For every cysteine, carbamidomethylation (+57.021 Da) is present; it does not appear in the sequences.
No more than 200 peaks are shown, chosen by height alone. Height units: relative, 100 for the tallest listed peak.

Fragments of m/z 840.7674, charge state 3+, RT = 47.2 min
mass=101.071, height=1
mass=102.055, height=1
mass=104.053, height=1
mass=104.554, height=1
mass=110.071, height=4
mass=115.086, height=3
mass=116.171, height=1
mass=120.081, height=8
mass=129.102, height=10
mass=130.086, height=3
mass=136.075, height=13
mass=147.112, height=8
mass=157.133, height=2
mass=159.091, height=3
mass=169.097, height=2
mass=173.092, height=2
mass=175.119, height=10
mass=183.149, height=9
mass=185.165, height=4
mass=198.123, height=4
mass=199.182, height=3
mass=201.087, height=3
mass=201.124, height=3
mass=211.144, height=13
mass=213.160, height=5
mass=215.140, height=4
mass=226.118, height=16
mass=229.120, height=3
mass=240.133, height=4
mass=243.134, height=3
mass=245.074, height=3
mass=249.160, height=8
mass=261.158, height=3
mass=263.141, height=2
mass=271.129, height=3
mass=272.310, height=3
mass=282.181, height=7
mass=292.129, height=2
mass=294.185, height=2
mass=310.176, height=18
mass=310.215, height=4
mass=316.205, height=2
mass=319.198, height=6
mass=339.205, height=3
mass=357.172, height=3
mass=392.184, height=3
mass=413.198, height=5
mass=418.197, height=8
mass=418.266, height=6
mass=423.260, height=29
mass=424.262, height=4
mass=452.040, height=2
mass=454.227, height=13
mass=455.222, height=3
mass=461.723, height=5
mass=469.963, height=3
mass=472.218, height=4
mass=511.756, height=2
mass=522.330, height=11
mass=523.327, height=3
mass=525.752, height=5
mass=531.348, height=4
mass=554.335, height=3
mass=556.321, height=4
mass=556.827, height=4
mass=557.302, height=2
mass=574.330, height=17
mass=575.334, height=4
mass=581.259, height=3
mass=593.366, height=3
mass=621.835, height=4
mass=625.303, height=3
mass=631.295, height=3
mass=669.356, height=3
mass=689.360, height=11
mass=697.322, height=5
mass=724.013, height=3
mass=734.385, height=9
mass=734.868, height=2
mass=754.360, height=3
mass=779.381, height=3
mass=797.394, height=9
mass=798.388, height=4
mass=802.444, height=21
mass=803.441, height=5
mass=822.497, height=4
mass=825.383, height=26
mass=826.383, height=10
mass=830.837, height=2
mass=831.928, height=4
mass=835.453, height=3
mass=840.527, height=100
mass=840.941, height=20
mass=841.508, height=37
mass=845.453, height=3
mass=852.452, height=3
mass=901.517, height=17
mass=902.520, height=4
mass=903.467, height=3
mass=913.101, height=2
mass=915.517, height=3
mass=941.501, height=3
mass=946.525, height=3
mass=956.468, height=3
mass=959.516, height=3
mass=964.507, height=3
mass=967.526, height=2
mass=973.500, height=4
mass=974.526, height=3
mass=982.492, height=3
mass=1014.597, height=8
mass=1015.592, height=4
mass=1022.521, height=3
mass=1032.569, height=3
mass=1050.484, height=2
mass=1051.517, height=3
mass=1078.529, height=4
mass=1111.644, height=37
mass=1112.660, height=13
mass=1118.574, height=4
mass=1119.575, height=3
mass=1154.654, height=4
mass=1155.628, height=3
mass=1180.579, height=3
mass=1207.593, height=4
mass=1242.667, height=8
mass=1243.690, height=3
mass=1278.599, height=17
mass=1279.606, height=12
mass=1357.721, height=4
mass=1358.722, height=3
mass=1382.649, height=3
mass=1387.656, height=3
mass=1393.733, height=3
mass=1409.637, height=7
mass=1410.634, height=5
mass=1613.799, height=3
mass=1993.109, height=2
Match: AEDRPQQPQLDMPLVLDQGLTR
Est. probability: 0.99
Modified residues: none | Monoisotopic mass: 2519.2802 Da | Error: +0.1 ppm | Intensity explained: 35% | Residues the ladder does not order: A1-E2, D3-R4, P5-Q6, Q18-T21
Explained peaks:
- 1111.644: y10
- 825.383: b7
- 802.444: y7
- 1278.599: b11
- 574.330: y5
- 901.517: y8
- 454.227: int PQLD
- 1279.606: b11 isotope
- 689.360: y6
- 826.383: b7 isotope
- 175.119: y1
- 797.394: a7
- 1014.597: y9
- 1242.667: y11
- 1409.637: b12
- 803.441: y7 isotope
- 525.752: b9++
- 413.198: b7++
- 461.723: b8++
- 697.322: b6
- 1410.634: b12 isotope
- 556.827: y10++ isotope
- 902.520: y8 isotope
- 556.321: y10++
- 472.218: b4
- 621.835: y11++
- 575.334: y5 isotope
- 1357.721: y12
- 1015.592: y9 isotope
- 339.205: int PQL
- 1358.722: y12 isotope
- 201.087: b2
- 903.467: y16-H2O++
- 631.295: b11-NH3++
- 1050.484: b9
- 557.302: y5-NH3
- 967.526: y17-H2O++
- 173.092: a2
- 101.071: imm. Q
- 102.055: imm. E
- 104.053: imm. M

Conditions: Recorded for this sample: run type: standard. The fragmentation method was HCD. Origin: chemical peptide synthesis.